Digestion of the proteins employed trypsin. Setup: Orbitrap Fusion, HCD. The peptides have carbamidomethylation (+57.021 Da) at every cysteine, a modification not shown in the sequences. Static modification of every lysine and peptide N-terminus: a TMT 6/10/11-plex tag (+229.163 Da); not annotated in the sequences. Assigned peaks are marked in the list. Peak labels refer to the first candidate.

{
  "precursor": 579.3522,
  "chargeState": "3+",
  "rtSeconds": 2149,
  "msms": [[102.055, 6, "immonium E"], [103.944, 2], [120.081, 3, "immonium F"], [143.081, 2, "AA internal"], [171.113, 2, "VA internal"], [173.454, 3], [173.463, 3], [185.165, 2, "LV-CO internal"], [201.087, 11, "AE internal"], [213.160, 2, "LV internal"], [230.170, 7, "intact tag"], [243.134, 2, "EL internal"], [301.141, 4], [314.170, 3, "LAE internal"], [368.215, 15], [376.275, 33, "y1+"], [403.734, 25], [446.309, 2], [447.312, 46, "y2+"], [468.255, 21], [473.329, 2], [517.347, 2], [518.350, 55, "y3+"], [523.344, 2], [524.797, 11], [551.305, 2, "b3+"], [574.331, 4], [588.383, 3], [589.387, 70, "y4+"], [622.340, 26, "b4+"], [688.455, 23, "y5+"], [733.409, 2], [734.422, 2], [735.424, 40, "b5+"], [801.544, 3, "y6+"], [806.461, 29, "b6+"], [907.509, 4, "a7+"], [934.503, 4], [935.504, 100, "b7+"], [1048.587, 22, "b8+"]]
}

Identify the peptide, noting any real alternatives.
SFSALAELVAAAK
P(correct): 99%

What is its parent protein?
Conserved oligomeric Golgi complex subunit 2 (COG2, Q14746), residues 718 to 730.